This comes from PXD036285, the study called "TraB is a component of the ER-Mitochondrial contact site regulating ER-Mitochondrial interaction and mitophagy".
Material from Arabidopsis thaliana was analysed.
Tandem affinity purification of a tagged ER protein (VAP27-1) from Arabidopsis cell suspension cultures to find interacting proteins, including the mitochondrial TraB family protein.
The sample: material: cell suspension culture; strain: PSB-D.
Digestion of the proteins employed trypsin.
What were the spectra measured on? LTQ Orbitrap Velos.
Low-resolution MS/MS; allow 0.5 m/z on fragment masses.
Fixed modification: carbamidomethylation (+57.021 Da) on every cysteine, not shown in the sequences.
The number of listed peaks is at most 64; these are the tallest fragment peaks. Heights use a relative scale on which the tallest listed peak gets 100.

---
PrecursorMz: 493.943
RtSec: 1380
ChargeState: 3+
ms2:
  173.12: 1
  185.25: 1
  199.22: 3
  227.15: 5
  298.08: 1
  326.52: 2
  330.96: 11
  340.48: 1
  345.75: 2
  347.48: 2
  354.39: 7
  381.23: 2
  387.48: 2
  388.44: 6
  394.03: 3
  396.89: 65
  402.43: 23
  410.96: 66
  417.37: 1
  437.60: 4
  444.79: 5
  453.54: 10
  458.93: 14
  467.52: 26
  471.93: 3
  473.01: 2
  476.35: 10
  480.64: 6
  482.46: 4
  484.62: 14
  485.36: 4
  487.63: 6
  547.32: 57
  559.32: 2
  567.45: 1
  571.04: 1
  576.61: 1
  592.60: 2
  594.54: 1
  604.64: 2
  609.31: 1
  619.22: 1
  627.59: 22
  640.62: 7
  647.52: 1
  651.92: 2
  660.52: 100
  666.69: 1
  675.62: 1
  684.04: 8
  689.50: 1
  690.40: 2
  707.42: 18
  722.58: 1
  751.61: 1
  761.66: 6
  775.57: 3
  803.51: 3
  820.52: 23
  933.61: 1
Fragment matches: a2+ = 199.22, b2+ = 227.15, y6++ = 330.96, b6++ = 354.39, y7++ = 387.48, b7++ = 410.96, b8++ = 467.52, y4+ = 476.35, y5+ = 547.32, y11++ = 627.59, y6+ = 660.52, y12++ = 684.04, b6-NH3+ = 690.40, b6+ = 707.42, b7-NH3+ = 803.51, b7+ = 820.52, b8+ = 933.61
Plausible peptides: {"ILDHNNIIAEVTK": "high"}
Modifications: none; Explained intensity: 62%; Cleavages seen: 6 of 12; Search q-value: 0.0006; Protein match: Cullin-3A (CUL3A, Q9ZVH4); Protein positions: 680-692; Observed mass: 1478.807 Da; Residues the ladder does not order: D3-N6, E10-K13